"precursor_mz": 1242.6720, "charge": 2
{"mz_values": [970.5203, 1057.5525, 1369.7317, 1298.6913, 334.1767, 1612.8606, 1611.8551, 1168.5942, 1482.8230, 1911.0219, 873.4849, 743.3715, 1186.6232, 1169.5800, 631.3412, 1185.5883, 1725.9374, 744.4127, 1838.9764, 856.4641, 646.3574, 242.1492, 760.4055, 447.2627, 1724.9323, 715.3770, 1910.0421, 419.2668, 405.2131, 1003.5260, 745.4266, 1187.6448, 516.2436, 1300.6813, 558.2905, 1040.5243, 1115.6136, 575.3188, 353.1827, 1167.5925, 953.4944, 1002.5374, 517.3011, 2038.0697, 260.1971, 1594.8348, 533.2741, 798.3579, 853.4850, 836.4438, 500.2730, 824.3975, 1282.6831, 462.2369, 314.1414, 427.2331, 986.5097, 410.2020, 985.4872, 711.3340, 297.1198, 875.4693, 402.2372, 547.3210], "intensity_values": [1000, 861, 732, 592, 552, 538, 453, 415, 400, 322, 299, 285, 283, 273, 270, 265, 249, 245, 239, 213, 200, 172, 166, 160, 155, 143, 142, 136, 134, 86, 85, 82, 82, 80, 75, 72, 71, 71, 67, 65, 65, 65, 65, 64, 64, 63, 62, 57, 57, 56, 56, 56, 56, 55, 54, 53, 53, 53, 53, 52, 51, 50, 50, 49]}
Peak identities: y2 at 260.20, y4 at 517.30, y5 at 631.34, y6 at 744.41, y8 at 970.52, y9 at 1057.55, y10 at 1185.59, y11 at 1298.69, y12 at 1369.73, y13 at 1482.82, y15 at 1724.93, y16 at 1838.98, y17 at 1910.04, y18 at 2038.07, b3 at 334.18, b4 at 447.26, b5 at 575.32, b6 at 646.36, b7 at 760.41, b8 at 873.48, b9 at 1002.54, b10 at 1115.61, b11 at 1186.62, b15 at 1611.86, y4-NH3 at 500.27, y8-NH3 at 953.49, y9-NH3 at 1040.52, y10-H2O at 1167.59, y10-NH3 at 1168.59, b5-NH3 at 558.29, b7-NH3 at 743.37, b8-NH3 at 856.46, b9-NH3 at 985.49, b12-NH3 at 1282.68, b15-NH3 at 1594.83, a4 at 419.27, a5 at 547.32, internal LQ at 242.15, internal YLQ at 405.21, internal LQAN at 427.23, internal GYLQ at 462.24, internal PELNQE at 711.33, b15 isotope at 1612.86, y15 isotope at 1725.94
Rank 1: LGYLQANIELALQSPELNQELK
Match probability: 99%
Mods: none | Chemical formula: C111H182N28O36 | Error: +0.9 ppm | Bonds covered: 17 of 21

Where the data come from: Experimental condition: organism: Bdellovibrio bacteriovorus; material: cells; extract: whole cell extract; method: Q Exactive, HCD, 120 min gradient. The proteins underwent trypsin digestion. Fragmented using HCD.